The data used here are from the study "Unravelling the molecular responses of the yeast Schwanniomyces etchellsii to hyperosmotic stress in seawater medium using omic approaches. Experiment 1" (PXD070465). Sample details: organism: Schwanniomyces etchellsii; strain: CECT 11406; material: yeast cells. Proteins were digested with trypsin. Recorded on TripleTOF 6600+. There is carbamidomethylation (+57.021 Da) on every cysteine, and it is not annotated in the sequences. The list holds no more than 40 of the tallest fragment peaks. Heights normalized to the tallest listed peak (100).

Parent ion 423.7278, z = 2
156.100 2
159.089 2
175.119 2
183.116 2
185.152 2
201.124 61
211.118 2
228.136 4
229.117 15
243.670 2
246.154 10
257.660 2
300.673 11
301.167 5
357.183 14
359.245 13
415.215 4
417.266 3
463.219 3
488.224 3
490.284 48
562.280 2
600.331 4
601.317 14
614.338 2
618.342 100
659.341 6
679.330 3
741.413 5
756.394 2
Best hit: DIQMLAR
Confidence: 0.99
Mods: none; Molecular formula: C35H63N11O11S; Calculated mass: 845.4429 Da; Precursor mass error: -2.2 ppm; Explained intensity: 83%; Observed mass: 845.441 Da; Order not fixed by the main ion series: D1-I2
Marked peaks:
618.342	y5
201.124	a2
490.284	y4
229.117	b2
357.183	b3
601.317	y5-NH3
359.245	y3
246.154	y2
301.167	y5-NH3^2
415.215	parent-NH3^2
488.224	b4
175.119	y1